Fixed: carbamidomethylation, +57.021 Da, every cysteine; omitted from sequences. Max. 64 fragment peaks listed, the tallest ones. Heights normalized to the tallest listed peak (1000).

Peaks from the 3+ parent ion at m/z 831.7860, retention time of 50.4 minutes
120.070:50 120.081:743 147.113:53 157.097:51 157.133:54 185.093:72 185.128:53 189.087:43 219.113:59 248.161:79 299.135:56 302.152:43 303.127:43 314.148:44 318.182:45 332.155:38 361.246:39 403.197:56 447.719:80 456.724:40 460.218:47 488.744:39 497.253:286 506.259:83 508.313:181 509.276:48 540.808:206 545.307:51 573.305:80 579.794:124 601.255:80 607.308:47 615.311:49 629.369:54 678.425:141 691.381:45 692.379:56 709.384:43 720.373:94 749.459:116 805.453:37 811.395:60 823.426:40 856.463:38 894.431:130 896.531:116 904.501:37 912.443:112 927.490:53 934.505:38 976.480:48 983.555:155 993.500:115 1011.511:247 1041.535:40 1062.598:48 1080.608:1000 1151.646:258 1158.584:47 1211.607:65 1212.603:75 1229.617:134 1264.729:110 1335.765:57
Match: TSNPNSPITVFAIAPSFAGIFLTK
How sure: 99%
PTMs: none
Chemical formula: C117H181N27O33
Calculated mass: 2492.3315 Da
Intensity explained: 76%
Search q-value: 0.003
Cleavage: one end was not made by the enzyme
Order not fixed by the main ion series: T1-S2, P4-S6, P7-I8, G19-I20
Peak labels: [(120.08, "immonium F"), (147.11, "y1+"), (157.10, "int(SP-CO)"), (157.13, "int(AI-CO)"), (185.09, "int(SP)"), (185.13, "int(AI)"), (189.09, "b2+"), (219.11, "int(FA)"), (248.16, "y2+"), (299.14, "int(SNP)"), (303.13, "b3+"), (318.18, "int(VFA)"), (361.25, "y3+"), (403.20, "int(APSF)"), (460.22, "int(PSFAG)"), (508.31, "y4+"), (540.81, "y10++"), (573.31, "int(PSFAGI)"), (601.26, "b6+"), (629.37, "int(PITVFA)"), (678.43, "y6+"), (749.46, "y7+"), (811.40, "b8+"), (894.43, "b9-H2O+"), (896.53, "y8+"), (912.44, "b9+"), (983.56, "y9+"), (993.50, "b10-H2O+"), (1011.51, "b10+"), (1062.60, "y10-H2O+"), (1080.61, "y10+"), (1151.65, "y11+"), (1158.58, "b11+"), (1211.61, "b12-H2O+"), (1212.60, "b12-NH3+"), (1229.62, "b12+"), (1264.73, "y12+"), (1335.77, "y13+")]

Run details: The enzyme used for digestion was trypsin. MS2 spectra: HCD, acquired on Q Exactive HF.